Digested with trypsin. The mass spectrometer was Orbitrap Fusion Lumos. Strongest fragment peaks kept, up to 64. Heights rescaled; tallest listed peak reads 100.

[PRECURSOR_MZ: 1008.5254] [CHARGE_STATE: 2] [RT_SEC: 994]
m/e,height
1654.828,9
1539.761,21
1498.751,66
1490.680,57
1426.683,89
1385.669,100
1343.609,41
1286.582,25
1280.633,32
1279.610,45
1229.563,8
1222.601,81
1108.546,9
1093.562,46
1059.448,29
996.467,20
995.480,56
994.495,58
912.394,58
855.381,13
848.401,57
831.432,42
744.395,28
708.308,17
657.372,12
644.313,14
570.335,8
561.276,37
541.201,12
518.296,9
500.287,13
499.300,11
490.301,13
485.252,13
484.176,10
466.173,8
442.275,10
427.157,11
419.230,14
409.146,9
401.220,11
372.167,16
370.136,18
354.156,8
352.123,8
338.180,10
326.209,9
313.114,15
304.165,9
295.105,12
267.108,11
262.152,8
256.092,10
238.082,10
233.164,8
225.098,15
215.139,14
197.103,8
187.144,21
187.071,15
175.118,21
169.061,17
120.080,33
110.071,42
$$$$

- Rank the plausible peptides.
  TLFGVLYEVYSSSAGPAVR (firm, 99%)

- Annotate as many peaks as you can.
  120.080 → imm. F
175.118 → y1
187.144 → a2
215.139 → b2
304.165 → int FGV
401.220 → b4-H2O
419.230 → b4
442.275 → y4
490.301 → a5
499.300 → y5
500.287 → b5-H2O
518.296 → b5
570.335 → y6
657.372 → y7
744.395 → y8
831.432 → y9
994.495 → y10
1093.562 → y11
1222.601 → y12
1385.669 → y13
1498.751 → y14
1654.828 → y16

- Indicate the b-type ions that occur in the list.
  b2, b4 and b5.